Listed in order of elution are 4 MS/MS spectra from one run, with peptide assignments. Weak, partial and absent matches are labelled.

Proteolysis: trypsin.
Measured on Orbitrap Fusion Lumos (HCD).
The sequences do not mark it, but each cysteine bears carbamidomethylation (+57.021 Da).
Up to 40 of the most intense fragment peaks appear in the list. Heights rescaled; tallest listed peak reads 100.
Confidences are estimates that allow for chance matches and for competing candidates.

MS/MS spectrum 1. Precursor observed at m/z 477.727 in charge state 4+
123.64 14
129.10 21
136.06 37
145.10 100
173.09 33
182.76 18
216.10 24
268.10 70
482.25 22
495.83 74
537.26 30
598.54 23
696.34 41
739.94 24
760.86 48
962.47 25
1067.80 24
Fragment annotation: {"129.10": "y1-H2O", "145.10": "a2", "173.09": "b2", "216.10": "int. TN", "537.26": "y9-NH3^2+", "696.34": "y12^2+", "760.86": "y13^2+", "962.47": "y8"}
Rank 1: TATNESDVQKDKEEGEK, probability 90%
Modifications: none
Calculated monoisotopic mass: 1906.8756 Da
Explained intensity: 51%
Residues the ladder does not order: T1-A2, T3-N4, S6-Q9, K10-K17

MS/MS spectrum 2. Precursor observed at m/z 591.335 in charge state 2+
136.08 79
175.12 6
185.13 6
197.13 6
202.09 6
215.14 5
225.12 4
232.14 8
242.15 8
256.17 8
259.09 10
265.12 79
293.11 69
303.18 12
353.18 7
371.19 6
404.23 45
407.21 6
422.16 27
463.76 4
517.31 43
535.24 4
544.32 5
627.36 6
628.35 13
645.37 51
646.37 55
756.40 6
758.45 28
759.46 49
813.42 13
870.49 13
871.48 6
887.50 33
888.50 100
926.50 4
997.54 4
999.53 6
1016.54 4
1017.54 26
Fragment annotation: {"175.12": "y1", "185.13": "b2", "256.17": "b3", "407.21": "y8^2+", "463.76": "y9^2+", "544.32": "y5", "756.40": "y7", "813.42": "y8", "926.50": "y9", "997.54": "y10"}
Rank 1: IAALGPDGKPSR, probability 90%
Modifications: none
Calculated monoisotopic mass: 1180.6564 Da
Explained intensity: 7%
Residues the ladder does not order: I1-A2, P6-D7, G8-S11

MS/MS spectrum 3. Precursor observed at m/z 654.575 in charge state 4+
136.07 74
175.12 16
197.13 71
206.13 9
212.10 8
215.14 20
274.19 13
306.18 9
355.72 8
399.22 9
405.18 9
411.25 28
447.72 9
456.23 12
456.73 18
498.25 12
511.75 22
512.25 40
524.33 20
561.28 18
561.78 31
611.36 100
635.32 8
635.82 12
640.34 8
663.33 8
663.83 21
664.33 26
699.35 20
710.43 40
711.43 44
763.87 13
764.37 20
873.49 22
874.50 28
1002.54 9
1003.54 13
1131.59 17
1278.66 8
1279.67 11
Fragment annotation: no assignments
Rank 1: unassigned

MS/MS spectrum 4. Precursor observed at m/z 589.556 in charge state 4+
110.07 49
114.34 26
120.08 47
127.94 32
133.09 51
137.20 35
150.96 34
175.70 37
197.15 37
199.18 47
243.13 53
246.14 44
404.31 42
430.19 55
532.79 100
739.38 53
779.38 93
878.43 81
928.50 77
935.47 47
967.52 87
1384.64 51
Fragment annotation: no assignments
Rank 1: none found